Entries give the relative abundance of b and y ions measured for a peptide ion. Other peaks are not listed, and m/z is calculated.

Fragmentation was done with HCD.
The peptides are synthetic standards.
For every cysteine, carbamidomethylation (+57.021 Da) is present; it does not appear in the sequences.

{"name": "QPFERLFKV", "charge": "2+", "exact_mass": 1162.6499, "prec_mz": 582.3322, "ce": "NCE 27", "productMz": [118.086,246.181,393.250,469.777,518.303,523.793,662.435,791.477,918.483,938.546,1035.599], "abundance": [20,93,19,25,62,57,27,21,30,100,12], "ion": ["y1","y2","y3","y7(2+)","y8(2+)","b8(2+)","y5","y6","b7","y7","y8"]}

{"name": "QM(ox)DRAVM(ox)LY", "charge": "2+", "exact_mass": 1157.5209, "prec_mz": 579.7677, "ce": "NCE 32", "productMz": [182.081,295.165,309.637,359.171,432.689,442.201,489.231,547.229,618.266,717.335,864.370,883.434,977.454,1030.470], "abundance": [80,62,6,34,100,9,11,5,13,45,65,21,12,6], "ion": ["y1","y2","b5(2+)","b6(2+)","b7(2+)","y3","b8(2+)","b4","b5","b6","b7","y7","b8","y8"]}

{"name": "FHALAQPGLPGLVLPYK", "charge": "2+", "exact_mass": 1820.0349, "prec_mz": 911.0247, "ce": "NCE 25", "productMz": [147.113,285.135,310.176,356.172,407.229,469.256,520.313,540.293,619.381,651.372,668.352,707.914,732.465,756.440,765.404,768.961,789.487,822.426,837.490,886.540,935.510,999.624,1056.645,1153.698,1202.668,1281.757,1301.736,1352.794,1414.821,1465.878,1536.915], "abundance": [1,31,1,31,37,21,13,33,3,3,83,1,1,2,2,2,1,1,8,26,22,1,6,100,2,17,8,22,21,11,17], "ion": ["y1","b2","y2","b3","y3","b4","y4","b5","y5","b13(2+)","b6","b14(2+)","y6","b15(2+)","b7","y15(2+)","y7","b8","y16(2+)","y8","b9","y9","y10","y11","b12","y12","b13","y13","b14","y14","y15"]}

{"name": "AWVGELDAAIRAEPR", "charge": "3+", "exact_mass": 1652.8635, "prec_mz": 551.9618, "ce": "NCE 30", "productMz": [175.119,258.124,272.172,314.680,357.192,371.222,401.214,406.741,414.214,442.259,472.251,499.773,556.315,591.817,620.836,628.353,649.347,698.881,791.920,998.538,1026.526,1240.664], "abundance": [2,63,32,1,3,1,1,1,1,12,1,3,10,1,7,1,96,100,1,1,5,1], "ion": ["y1","b2","y2","y5(2+)","b3","y6(2+)","y3","y7(2+)","b4","y8(2+)","y4","y9(2+)","y10(2+)","b11(2+)","y11(2+)","y5","y12(2+)","y13(2+)","y14(2+)","y9","b10","y11"]}

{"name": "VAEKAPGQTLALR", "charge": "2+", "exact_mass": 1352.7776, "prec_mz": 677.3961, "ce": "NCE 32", "productMz": [171.113,175.119,300.155,428.250,428.256,463.775,499.287,527.822,573.372,592.343,627.862,701.430,758.452,855.505,926.542,1054.637,1183.679], "abundance": [10,5,7,13,13,2,24,7,3,4,4,1,4,100,38,5,3], "ion": ["b2","y1","b3","b4","y8(2+)","y9(2+)","b5","y10(2+)","y5","y11(2+)","y12(2+)","y6","y7","y8","y9","y10","y11"]}

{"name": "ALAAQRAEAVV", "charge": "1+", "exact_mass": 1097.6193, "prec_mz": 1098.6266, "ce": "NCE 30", "productMz": [256.166,327.203,455.261,611.362,682.399,811.442,882.479,981.548], "abundance": [20,25,20,88,14,100,23,69], "ion": ["b3","b4","b5","b6","b7","b8","b9","b10"]}

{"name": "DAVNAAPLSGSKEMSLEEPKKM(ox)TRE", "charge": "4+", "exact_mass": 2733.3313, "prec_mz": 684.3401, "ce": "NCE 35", "productMz": [148.060,187.071,286.140,304.162,405.209,453.247,471.220,517.769,542.257,661.656,680.340,682.348,699.350,731.701,747.868,755.380,779.059,905.487,991.980,1034.530,1048.522,1097.048], "abundance": [60,92,28,5,9,34,8,11,5,15,11,10,14,100,10,32,9,19,29,9,17,28], "ion": ["y1","b2","b3","y2","y3","y7(2+)","b5","y8(2+)","b6","y17(3+)","y5","y11(2+)","y18(3+)","y19(3+)","y12(2+)","y20(3+)","y21(3+)","y7","y17(2+)","y8","y18(2+)","y19(2+)"]}